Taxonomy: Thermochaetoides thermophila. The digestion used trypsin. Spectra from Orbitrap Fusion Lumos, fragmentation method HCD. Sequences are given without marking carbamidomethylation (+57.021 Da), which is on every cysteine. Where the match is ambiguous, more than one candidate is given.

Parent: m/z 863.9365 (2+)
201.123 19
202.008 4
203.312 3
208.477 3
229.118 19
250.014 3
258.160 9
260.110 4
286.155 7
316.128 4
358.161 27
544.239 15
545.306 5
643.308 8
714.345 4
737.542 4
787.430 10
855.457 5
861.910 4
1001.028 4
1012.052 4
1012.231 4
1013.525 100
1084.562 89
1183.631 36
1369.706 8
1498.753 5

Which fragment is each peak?
545.31 → y4
787.43 → y6
1013.53 → y8
1084.56 → y9
1183.63 → y10
1369.71 → y11
1498.75 → y12
229.12 → b2
358.16 → b3
544.24 → b4
643.31 → b5
714.35 → b6
286.16 → y2-NH3
201.12 → a2
316.13 → int(EW)

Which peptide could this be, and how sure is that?
DLEWVAPELEELQR
Confidence: 99%

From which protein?
Putative FAD binding protein (CTHT_0003860, G0RZR1, Chaetomium thermophilum), residues 518 to 531.

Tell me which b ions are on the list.
b2, b3, b4, b5 and b6.

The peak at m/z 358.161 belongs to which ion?
That's b3 at m/z 358.161, in other words the first 3 residues (DLE), charge 1+.

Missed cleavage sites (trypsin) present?
Zero.